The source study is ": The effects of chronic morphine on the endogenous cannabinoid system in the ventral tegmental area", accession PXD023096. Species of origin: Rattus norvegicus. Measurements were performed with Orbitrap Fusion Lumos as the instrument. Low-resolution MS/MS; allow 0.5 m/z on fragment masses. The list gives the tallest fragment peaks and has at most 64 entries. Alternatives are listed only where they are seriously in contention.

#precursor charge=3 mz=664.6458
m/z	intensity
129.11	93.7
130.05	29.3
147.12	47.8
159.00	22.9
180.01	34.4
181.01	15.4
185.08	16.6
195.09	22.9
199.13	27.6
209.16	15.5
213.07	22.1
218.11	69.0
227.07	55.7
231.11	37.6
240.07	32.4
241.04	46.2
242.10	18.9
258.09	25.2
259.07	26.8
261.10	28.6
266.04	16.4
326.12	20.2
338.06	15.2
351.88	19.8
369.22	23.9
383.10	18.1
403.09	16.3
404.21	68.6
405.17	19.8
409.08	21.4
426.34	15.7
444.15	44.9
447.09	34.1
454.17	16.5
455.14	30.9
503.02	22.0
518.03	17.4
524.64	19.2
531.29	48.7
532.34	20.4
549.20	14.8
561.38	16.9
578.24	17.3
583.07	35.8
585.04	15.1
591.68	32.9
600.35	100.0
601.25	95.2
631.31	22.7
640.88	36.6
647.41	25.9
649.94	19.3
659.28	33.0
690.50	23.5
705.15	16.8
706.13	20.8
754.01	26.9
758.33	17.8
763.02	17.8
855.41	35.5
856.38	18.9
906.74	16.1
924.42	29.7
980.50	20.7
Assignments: y1 = 147.12, y2 = 218.11, y4 = 444.15, y5 = 531.29, y6 = 659.28, y7 = 758.33, y8 = 855.41, b2 = 259.07, y1-H2O = 129.11, y9-H3PO4 = 924.42, b2-H2O = 241.04, a2 = 231.11, y5 iso1 = 532.34, y8 iso1 = 856.38
Leading candidate: EEEPEVEKS(ph)PVKSPEAK
Match confidence: 99%
Chemical formula: C82H135N20O35P
Calculated mass: 1990.9136 Da
Precursor error: +1.0 ppm
Protein: Neurofilament medium polypeptide (Nefm, P12839)
Protein positions: 495-511
Species: Rattus norvegicus
Neutral mass: 1990.916 Da
Stretches of unproven order: E3-S9, P14-E15